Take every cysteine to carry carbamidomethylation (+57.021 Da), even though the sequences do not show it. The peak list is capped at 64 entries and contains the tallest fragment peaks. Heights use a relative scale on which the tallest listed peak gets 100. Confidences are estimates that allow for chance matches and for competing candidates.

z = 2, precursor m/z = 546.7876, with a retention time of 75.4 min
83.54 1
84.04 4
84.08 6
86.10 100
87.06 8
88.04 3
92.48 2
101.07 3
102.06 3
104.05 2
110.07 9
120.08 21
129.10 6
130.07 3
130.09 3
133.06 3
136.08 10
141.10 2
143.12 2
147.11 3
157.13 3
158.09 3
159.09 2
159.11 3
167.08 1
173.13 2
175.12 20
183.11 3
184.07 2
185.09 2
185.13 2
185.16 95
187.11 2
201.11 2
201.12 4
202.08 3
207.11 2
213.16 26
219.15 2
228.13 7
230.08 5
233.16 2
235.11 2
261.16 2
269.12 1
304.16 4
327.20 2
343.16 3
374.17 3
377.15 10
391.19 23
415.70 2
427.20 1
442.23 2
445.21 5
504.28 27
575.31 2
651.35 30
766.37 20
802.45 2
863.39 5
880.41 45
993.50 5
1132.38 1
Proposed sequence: VLNDFLSER [secure]
Mods: none; Elemental formula: C48H77N13O16; Precursor error: -0.4 ppm; Backbone bonds with an ion: 8 of 8; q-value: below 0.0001; Protein match: Elongation factor 1-beta (A0A8P4K9Q3); Organism: Dicentrarchus labrax; Precursor neutral mass: 1091.561 Da; Order not shown by the fragments: none
Ions assigned:
ion	m/z
immonium E-H2O	84.04
immonium L/I	86.10
immonium N	87.06
immonium D	88.04
immonium E	102.06
immonium F	120.08
y1-NH3	158.09
int. LS-CO	173.13
y1	175.12
int. LS-H2O	183.11
a2	185.16
int. LS	201.12
int. ND-CO	202.08
b2	213.16
int. LN	228.13
int. ND	230.08
int. FL-CO	233.16
int. FL	261.16
y2	304.16
b3	327.20
int. LND	343.16
y3-NH3	374.17
int. NDF	377.15
y3	391.19
b4	442.23
y4	504.28
y5	651.35
y6	766.37
y7-NH3	863.39
y7	880.41
y8	993.50

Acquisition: In terms of species, the sample is from Dicentrarchus labrax. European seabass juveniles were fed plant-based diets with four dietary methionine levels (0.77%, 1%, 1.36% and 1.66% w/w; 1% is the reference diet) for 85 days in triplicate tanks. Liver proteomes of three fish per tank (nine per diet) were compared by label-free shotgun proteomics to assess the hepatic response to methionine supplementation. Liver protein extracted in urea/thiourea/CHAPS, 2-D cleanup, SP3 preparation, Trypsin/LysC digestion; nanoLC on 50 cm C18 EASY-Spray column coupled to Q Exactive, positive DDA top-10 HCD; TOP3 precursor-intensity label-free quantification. Recorded for this sample: material: liver; time: 85 days of feeding. Proteins were proteolysed with trypsin. Measurements were performed with Q Exactive as the instrument.